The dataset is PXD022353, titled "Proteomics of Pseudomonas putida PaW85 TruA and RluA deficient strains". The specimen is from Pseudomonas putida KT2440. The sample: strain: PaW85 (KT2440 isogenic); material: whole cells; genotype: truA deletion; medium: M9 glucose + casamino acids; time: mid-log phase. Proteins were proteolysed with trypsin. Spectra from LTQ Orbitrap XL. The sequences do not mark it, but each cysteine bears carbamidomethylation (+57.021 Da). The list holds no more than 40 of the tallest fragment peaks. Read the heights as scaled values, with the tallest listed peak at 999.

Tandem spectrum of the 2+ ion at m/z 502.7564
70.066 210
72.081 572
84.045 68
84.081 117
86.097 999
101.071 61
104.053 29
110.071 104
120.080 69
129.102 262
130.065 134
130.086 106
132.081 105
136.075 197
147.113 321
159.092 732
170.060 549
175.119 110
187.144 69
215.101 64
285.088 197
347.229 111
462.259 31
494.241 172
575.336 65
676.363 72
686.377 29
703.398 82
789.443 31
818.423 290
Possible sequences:
1. WDQLDSLK (0.99)
Calculated mass: 1003.4975 Da
Precursor error: +0.8 ppm
Taxon: Pseudomonas putida
Measured neutral mass: 1003.498 Da
Order taken from the database: S6-L7
Peak labels:
- 84.045: imm(Q-NH3)
- 84.081: imm(K-NH3)
- 86.097: imm(L/I)
- 101.071: imm(Q)
- 129.102: y1-H2O
- 130.086: y1-NH3
- 147.113: y1
- 159.092: imm(W)
- 347.229: y3
- 462.259: y4
- 494.241: precursor-NH3²⁺
- 575.336: y5
- 686.377: y6-NH3
- 703.398: y6
- 818.423: y7